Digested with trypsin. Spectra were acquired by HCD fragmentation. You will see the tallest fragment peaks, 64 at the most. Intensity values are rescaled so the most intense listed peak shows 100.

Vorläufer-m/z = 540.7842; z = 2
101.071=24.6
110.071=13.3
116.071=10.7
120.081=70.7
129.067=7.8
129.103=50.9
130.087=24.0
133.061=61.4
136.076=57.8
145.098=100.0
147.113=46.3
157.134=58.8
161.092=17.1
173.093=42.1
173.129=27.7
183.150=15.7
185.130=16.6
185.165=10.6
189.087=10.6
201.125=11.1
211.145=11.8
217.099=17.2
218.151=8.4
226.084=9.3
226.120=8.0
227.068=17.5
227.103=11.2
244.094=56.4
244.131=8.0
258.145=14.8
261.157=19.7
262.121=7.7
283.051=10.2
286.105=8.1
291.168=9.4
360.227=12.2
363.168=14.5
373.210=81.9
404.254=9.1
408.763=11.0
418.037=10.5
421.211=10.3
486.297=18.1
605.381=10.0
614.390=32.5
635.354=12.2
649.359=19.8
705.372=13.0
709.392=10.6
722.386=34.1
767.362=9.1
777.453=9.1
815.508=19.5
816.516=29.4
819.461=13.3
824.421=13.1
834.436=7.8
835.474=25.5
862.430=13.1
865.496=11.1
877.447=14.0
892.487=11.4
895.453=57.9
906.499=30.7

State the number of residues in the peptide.
10 residues long.

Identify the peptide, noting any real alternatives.
TSDYPLIGSK
ID confidence: secure, 99%
Close rivals: nothing close

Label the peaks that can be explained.
147.11 y1, 291.17 y3, 404.25 y4, 614.39 y6, 777.45 y7, 892.49 y8, 189.09 b2, 129.10 y1-18, 130.09 y1-17, 286.11 b3-18, 161.09 a2, 136.08 immonium Y

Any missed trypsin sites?
There are none.

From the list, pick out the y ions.
y1, y3, y4, y6, y7 and y8.

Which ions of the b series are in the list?
b2.